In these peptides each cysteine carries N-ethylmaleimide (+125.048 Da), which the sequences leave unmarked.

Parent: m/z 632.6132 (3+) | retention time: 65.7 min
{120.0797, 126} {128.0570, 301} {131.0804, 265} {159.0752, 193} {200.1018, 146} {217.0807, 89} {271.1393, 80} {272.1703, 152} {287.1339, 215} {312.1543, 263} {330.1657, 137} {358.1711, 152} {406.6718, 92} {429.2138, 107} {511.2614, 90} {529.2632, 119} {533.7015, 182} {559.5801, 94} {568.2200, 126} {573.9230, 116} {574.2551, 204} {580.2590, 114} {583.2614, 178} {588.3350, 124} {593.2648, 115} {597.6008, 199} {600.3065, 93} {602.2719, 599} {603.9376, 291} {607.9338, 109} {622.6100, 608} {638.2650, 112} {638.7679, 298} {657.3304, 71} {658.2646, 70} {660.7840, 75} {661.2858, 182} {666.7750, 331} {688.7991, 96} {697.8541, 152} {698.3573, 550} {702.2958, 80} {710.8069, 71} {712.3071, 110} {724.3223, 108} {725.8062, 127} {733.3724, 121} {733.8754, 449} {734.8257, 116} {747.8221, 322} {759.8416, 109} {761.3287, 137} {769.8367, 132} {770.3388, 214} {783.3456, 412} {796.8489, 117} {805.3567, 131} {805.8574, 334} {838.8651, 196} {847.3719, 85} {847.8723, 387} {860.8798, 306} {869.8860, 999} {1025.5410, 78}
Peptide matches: no peptide assigned

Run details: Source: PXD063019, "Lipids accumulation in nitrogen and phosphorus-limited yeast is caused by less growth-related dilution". Organisms in this study: Yarrowia lipolytica and Rhodotorula toruloides. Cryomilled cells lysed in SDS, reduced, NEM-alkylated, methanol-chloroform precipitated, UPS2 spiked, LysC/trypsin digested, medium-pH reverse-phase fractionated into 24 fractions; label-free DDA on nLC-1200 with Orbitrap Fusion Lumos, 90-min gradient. Conditions of this sample: strain: IFO0880; material: cells; method: label-free data-dependent acquisition, Orbitrap Fusion Lumos. The digesting enzyme was trypsin. Note that fragmentation was by HCD.